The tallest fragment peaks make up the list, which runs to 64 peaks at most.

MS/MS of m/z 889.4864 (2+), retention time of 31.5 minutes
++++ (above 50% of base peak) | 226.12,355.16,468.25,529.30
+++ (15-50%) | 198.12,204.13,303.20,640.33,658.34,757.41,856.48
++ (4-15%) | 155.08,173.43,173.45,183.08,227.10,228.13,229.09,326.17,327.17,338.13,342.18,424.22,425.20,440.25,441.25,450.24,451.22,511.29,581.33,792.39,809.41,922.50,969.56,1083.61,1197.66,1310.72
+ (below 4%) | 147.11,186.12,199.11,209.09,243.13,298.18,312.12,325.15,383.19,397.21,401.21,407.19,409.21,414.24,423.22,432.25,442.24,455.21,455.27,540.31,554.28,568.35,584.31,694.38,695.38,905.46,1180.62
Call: [Delta:H(2)C(2)]-AQELINNIVVEPEVGK, fairly confident, 85%
PTMs: an acetaldehyde adduct on the N-terminus; Monoisotopic mass: 1776.9622 Da; Precursor error: -2.2 ppm; Intensity explained: 88%; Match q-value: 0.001; From protein: Polyribonucleotide nucleotidyltransferase (pnp, Q18BI4); Protein positions: 610-625; Measured neutral mass: 1776.958 Da
Assigned peaks:
y1	147.11
y2	204.13
y3	303.20
y4	432.25
y5	529.30
y6	658.34
y7	757.41
y8	856.48
y9	969.56
y10	1083.61
y11	1197.66
y12	1310.72
b2	226.12
b3	355.16
b4	468.25
b5	581.33
b6	695.38
b7	809.41
b8	922.50
y2-H2O	186.12
y4-H2O	414.24
y5-H2O	511.29
y6-H2O	640.33
y11-NH3	1180.62
b2-NH3	209.09
b3-NH3	338.13
b4-H2O	450.24
b4-NH3	451.22
b7-NH3	792.39
b8-NH3	905.46
a2	198.12
a3	327.17
a4	440.25
int(EP-CO)	199.11
int(EP)	227.10
int(IN)	228.13
int(NN)	229.09
int(EL)	243.13
int(VEP)	326.17
int(INN)	342.18
int(PEVG)	383.19
int(NNIV)	441.25

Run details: Sample: Clostridioides difficile 630. Sample conditions: strain: 630; material: cell lysate; extract: RNA-bait pull-down eluate (streptavidin beads). Enzyme: trypsin. The mass spectrometer used was Orbitrap Fusion, with HCD as the fragmentation method.